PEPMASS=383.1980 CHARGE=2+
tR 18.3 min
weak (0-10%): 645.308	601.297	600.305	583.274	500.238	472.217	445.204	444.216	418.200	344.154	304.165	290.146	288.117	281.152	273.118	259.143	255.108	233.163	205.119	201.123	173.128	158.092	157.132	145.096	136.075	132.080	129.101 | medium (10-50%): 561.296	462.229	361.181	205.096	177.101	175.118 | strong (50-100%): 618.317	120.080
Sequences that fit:
1) FGVTADR [0.99]
Mods: none; Matched intensity: 93%; Backbone bonds with an ion: 6 of 6; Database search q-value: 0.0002; From protein: RNA polymerase II-associated factor 1 homolog (pafo-1, P90783)
Peak annotations: 175.118 [y1]; 290.146 [y2]; 361.181 [y3]; 462.229 [y4]; 561.296 [y5]; 281.152 [y5++]; 618.317 [y6]; 205.096 [b2]; 304.165 [b3]; 158.092 [y1-NH3]; 273.118 [y2-NH3]; 344.154 [y3-NH3]; 444.216 [y4-H2O]; 445.204 [y4-NH3]; 600.305 [y6-H2O]; 601.297 [y6-NH3]; 177.101 [a2]; 173.128 [int VT-CO]; 201.123 [int VT]; 288.117 [int TAD]; 120.080 [F immonium]

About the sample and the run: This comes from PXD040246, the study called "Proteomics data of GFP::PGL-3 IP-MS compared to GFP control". Organism of origin: Caenorhabditis elegans. Experimental condition: material: embryos; treatment: heat stress (26 °C); extract: GFP-Trap immunoprecipitation. Enzyme used for proteolysis: trypsin. Fragmentation: HCD; instrument: Orbitrap Exploris 480.